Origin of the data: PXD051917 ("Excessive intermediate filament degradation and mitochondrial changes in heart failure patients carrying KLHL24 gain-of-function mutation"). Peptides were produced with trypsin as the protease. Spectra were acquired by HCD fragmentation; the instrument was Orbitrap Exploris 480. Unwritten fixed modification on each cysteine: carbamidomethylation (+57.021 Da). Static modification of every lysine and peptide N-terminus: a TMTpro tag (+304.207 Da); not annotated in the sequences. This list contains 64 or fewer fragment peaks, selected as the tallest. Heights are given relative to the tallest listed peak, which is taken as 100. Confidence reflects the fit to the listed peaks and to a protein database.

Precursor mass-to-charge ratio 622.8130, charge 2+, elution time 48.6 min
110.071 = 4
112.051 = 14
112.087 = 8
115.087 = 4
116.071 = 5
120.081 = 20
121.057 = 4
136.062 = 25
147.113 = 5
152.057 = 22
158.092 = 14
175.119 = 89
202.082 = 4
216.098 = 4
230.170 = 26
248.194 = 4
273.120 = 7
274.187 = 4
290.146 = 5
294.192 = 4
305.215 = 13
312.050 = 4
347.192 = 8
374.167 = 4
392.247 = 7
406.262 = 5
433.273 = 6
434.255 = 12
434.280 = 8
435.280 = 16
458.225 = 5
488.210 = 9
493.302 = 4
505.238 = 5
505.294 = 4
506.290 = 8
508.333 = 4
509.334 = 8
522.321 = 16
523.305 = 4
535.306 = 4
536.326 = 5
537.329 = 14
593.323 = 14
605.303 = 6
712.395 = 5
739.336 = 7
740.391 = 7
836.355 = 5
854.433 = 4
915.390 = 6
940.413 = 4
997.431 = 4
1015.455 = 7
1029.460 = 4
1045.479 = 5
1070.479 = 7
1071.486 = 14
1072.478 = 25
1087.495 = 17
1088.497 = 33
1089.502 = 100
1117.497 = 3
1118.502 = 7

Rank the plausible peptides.
SNSFNTDR [very strong, 99%]

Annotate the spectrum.
ion	m/z
imm. R-NH3	112.087
imm. F	120.081
y1-NH3	158.092
y1	175.119
y2-NH3	273.120
y2	290.146
intact tag	305.215
y3-NH3	374.167
b1	392.247
y4-NH3	488.210
y4	505.238
b2	506.290
b3	593.323
a4	712.395
y6	739.336
b4	740.391
y7-NH3	836.355
b5	854.433

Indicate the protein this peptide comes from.
Protein TASOR (TASOR, Q9UK61), residues 342 to 349.